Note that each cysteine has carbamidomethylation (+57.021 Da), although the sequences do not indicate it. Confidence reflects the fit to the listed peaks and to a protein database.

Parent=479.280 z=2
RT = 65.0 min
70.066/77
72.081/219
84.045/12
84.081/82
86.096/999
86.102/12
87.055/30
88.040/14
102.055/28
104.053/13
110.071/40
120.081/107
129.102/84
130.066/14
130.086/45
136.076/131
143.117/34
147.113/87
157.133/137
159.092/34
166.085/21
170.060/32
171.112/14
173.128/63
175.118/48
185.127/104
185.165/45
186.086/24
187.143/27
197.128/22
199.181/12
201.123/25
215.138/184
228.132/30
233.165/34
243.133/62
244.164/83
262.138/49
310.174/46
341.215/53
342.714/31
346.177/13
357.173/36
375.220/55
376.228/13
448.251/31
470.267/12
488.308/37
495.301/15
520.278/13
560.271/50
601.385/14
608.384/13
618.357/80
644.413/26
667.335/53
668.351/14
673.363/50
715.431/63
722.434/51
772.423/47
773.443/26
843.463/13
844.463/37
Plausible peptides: {"LENLLLDK": 0.70, "LENILLDK": 0.15}
Mass alone cannot separate the I and L versions.
Fragment annotation under the best match:
m/z 86.096: Imm-L/I
m/z 215.138: a2+
m/z 147.113: y1+
m/z 129.102: y1-H2O+
m/z 84.081: Imm-K-NH3
m/z 715.431: y6+
m/z 243.133: b2+
m/z 375.220: y3+
m/z 341.215: internal NLL
m/z 262.138: y2+
m/z 130.086: y1-NH3+
m/z 488.308: y4+
m/z 844.463: y7+
m/z 357.173: b3+
m/z 228.132: internal NL
m/z 87.055: Imm-N
m/z 102.055: Imm-E
m/z 88.040: Imm-D
m/z 601.385: y5+
m/z 470.267: b4+
m/z 84.045: Imm-E-H2O

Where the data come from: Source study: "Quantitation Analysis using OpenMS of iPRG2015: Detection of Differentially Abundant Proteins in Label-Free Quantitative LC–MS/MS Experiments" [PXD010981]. Sample from Saccharomyces cerevisiae. Recorded for this sample: strain: S288c (ATCC 204508); material: tryptic digest of whole cells with spiked-in protein digests; spike-in mixture: sample 1. Protease for the digest: trypsin. These are HCD spectra acquired on Q Exactive.